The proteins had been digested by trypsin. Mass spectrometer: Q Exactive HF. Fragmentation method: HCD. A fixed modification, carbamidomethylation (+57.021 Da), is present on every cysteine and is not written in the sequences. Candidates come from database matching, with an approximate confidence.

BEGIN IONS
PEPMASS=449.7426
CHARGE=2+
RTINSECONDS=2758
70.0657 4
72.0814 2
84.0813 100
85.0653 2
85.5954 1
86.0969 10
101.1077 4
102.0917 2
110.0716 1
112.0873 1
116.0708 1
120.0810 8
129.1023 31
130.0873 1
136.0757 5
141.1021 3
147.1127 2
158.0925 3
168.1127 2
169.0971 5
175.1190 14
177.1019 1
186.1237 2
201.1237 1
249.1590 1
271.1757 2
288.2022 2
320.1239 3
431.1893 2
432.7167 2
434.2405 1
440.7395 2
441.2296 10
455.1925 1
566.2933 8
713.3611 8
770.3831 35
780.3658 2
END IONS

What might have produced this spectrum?
KGFDYLR (prob. 0.99)

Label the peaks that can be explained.
- 84.08: K-17 immonium
- 86.10: L/I immonium
- 101.11: a1
- 112.09: R-17 immonium
- 120.08: F immonium
- 136.08: Y immonium
- 158.09: y1-17
- 168.11: b2-18
- 169.10: b2-17
- 175.12: y1
- 186.12: b2
- 271.18: y2-17
- 288.20: y2
- 320.12: GFD internal
- 431.19: b4-17
- 434.24: y3-17
- 440.74: precursor-18^2
- 441.23: precursor-17^2
- 566.29: y4
- 713.36: y5
- 770.38: y6